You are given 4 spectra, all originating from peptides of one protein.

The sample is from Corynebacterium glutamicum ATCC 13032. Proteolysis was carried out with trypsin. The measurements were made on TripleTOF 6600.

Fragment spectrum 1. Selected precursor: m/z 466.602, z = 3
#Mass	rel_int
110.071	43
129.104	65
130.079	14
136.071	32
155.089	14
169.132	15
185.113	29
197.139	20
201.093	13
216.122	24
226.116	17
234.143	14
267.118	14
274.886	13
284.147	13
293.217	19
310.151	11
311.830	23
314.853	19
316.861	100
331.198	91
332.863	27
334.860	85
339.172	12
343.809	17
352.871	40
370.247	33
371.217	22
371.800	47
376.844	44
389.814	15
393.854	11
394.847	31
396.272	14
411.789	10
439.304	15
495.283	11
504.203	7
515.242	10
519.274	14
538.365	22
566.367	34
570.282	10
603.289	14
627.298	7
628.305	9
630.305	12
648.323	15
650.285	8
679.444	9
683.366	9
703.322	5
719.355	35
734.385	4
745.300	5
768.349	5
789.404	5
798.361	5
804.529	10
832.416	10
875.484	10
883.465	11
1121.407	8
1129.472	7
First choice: KAGLPVLAESTPSK [0.99]
Matched peaks: y1-18 at 129.104, y2 at 234.143, y3 at 331.198, b4 at 370.247, y5 at 519.274, b6 at 566.367, y6-18 at 630.305, y6 at 648.323, b7 at 679.444, y7 at 719.355

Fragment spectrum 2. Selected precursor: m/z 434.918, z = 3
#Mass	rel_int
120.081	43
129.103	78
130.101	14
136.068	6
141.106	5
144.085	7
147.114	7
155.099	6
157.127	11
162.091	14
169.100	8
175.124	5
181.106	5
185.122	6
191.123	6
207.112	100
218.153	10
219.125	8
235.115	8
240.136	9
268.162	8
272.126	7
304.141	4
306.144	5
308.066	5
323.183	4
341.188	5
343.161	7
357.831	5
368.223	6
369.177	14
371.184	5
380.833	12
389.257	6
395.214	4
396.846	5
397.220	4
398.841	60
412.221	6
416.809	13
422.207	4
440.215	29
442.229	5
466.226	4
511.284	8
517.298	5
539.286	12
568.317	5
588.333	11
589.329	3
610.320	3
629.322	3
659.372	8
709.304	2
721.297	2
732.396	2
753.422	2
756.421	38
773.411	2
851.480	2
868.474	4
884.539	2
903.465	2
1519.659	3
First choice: SFALKPAAEAVAK [0.99]
Matched peaks: Imm-F at 120.081, y1-18 at 129.103, y1 at 147.114, a2 at 207.112, y2 at 218.153, internal PAA at 240.136, internal AAE at 272.126, b3 at 306.144, internal AAEA at 343.161, internal PAAE at 369.177, internal PAAEA at 440.215, y5 at 517.298, internal PAAEAV at 539.286, y6 at 588.333, y7 at 659.372, y8 at 756.421

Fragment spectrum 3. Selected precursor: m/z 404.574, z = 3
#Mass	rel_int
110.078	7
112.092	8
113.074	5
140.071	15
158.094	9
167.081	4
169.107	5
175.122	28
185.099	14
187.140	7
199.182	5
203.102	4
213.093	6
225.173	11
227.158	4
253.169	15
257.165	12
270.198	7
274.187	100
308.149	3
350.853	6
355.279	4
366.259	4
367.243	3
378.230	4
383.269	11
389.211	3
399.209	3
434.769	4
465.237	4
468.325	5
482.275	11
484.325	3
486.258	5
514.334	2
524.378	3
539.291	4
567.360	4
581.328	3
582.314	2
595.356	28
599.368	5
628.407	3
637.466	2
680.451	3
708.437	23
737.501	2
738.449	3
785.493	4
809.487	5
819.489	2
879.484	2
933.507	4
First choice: ETLIRLPDVR [0.99]
Matched peaks: y1-17 at 158.094, y1 at 175.122, a2 at 203.102, y2-17 at 257.165, y2 at 274.187, internal RLP at 367.243, y6^2 at 378.230, y3 at 389.211, y7^2 at 434.769, internal TLIR at 484.325, y4 at 486.258, y5-17 at 582.314, b5-18 at 595.356, b6-18 at 708.437

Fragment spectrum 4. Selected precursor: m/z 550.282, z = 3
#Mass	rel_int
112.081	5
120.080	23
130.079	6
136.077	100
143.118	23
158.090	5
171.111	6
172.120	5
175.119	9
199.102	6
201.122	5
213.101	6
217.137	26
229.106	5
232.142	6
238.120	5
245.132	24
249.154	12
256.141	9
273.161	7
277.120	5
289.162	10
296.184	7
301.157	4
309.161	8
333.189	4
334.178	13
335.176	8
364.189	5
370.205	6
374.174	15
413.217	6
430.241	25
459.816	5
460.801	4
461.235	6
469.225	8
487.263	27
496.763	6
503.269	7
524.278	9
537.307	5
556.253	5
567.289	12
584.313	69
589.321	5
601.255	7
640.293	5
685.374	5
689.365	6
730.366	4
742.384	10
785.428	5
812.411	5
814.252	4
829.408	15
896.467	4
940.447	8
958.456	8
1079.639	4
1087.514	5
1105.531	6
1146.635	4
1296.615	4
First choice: GLYLPFESGTPGPTGR [0.99]
Matched peaks: Imm-F at 120.080, Imm-Y at 136.077, a2 at 143.118, y1-17 at 158.090, b2 at 171.111, y1 at 175.119, y2 at 232.142, internal FE at 277.120, y3 at 333.189, b3 at 334.178, internal PFE at 374.174, y4-17 at 413.217, y4 at 430.241, y5 at 487.263, y6-17 at 567.289, y6 at 584.313, y7 at 685.374, y8 at 742.384, y9 at 829.408, y10-18 at 940.447, y10 at 958.456, y11-18 at 1087.514, y11 at 1105.531

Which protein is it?
Pyruvate carboxylase (Cgl0689, H7C7K2).

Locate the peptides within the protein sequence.
KAGLPVLAESTPSK (136-149), SFALKPAAEAVAK (555-567), GLYLPFESGTPGPTGR (814-829), ETLIRLPDVR (1009-1018).

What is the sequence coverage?
The coverage comes to 53 of 1140 residues, or 5%.